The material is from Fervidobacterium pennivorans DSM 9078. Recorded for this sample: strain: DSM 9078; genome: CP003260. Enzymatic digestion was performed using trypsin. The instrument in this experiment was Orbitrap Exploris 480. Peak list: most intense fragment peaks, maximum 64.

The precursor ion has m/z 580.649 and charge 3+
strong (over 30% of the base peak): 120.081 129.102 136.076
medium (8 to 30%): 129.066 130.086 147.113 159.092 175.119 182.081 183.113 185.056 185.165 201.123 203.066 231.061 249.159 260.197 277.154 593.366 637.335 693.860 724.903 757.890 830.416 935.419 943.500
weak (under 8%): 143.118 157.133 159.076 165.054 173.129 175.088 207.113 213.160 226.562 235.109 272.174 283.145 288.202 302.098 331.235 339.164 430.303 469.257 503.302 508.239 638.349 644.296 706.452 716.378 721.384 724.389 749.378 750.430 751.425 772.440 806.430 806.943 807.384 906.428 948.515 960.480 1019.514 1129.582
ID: GAYSGRDIDVLYVALK (very high)
Formula: C79H126N20O24 | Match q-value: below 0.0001 | From protein: DUF2179 domain-containing protein (Ferpe_0217, H9UA25) | Taxon: Fervidobacterium pennivorans | Neutral mass: 1738.925 Da
Peaks accounted for:
m/z 129.066: b2
m/z 129.102: y1-18
m/z 130.086: y1-17
m/z 136.076: Y immonium
m/z 147.113: y1
m/z 260.197: y2
m/z 331.235: y3
m/z 430.303: y4
m/z 593.366: y5
m/z 706.452: y6
m/z 724.903: y13^2+
m/z 806.430: y14^2+
m/z 935.419: b9
m/z 1129.582: b11-18